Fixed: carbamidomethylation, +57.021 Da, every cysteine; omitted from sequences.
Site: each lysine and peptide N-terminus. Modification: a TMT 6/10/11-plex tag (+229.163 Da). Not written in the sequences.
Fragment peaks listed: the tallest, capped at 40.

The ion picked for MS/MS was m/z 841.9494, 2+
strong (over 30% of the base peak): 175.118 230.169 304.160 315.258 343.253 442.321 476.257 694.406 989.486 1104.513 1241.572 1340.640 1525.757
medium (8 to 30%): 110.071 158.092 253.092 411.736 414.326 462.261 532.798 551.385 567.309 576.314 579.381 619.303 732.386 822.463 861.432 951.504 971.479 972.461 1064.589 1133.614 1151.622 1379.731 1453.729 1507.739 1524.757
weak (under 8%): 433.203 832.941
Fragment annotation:
- immonium H, 110.071
- y1-NH3, 158.092
- y1, 175.118
- whole tag, 230.169
- internal HD, 253.092
- y2, 304.160
- a1, 315.258
- b1, 343.253
- a2, 414.326
- y3, 433.203
- b2, 442.321
- b6²⁺, 476.257
- b7²⁺, 532.798
- a3, 551.385
- b8-H2O²⁺, 567.309
- b8²⁺, 576.314
- b3, 579.381
- y5, 619.303
- b4, 694.406
- y6, 732.386
- b5, 822.463
- parent-H2O²⁺, 832.941
- y7, 861.432
- b6, 951.504
- y8-H2O, 971.479
- y8-NH3, 972.461
- y8, 989.486
- b7, 1064.589
- y9, 1104.513
- b8-H2O, 1133.614
- b8, 1151.622
- y10, 1241.572
- y11, 1340.640
- b10, 1379.731
Rank 1: LVHDQELSVEER
Confidence: near certain, 99%
Formula: C69[13C]4H120N19[15N]O25; Theoretical neutral mass: 1681.8838 Da; Matched intensity: 89%; Protein match: 14-3-3-like protein (P52908); Residues: 34-45; Protein's organism: Chlamydomonas reinhardtii; Observed mass: 1681.884 Da; Order not fixed by the main ion series: none

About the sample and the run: The sample under study is from Chlamydomonas reinhardtii. Conditions of this sample: method: TMT 6-plex, Q Exactive Plus. Digestion protease: trypsin. The spectra were recorded with HCD fragmentation.